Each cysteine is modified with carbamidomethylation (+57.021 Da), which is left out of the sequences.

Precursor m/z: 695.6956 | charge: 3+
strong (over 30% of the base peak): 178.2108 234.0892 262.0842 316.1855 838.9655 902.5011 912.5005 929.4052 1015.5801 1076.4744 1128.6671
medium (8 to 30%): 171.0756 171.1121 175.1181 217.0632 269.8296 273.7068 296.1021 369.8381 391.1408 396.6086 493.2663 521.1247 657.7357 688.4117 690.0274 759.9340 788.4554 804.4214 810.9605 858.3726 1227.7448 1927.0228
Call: CTFGTGSFVLLNTGKDIVR
Assignment confidence: confident
Modified residues: only the fixed ones
Formula: C92H149N25O28S
Theoretical neutral mass: 2084.0725 Da
Share of listed intensity explained: 46%
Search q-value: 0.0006
Measured neutral mass: 2084.065 Da
Marked peaks:
175.1181  y1
234.0892  a2
262.0842  b2
391.1408  b3-H2O
759.9340  y14^2
788.4554  y7
838.9655  y16^2
902.5011  y8
912.5005  y17^2
1015.5801  y9
1128.6671  y10
1227.7448  y11
Probable second peptide in the scan: ASHEASQFAFPSL, 2+, precursor 696.33. Ions: y3 316.1855, b8 858.3726, b9 929.4052, b10 1076.4744

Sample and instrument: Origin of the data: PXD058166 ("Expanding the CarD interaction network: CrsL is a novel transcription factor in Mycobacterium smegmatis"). Sample origin: Mycolicibacterium smegmatis. Sample conditions: material: cells; genotype: ApeB-FLAG; treatment: anhydrotetracycline induction; dose: 10 ng/mL anhydrotetracycline; time: stationary phase (24 h); medium: Middlebrook 7H9 with 0.2% glycerol and 0.05% Tween 80; extract: anti-FLAG immunoprecipitation eluate. enzyme=trypsin. Recorded with HCD fragmentation (instrument: Orbitrap Fusion Lumos).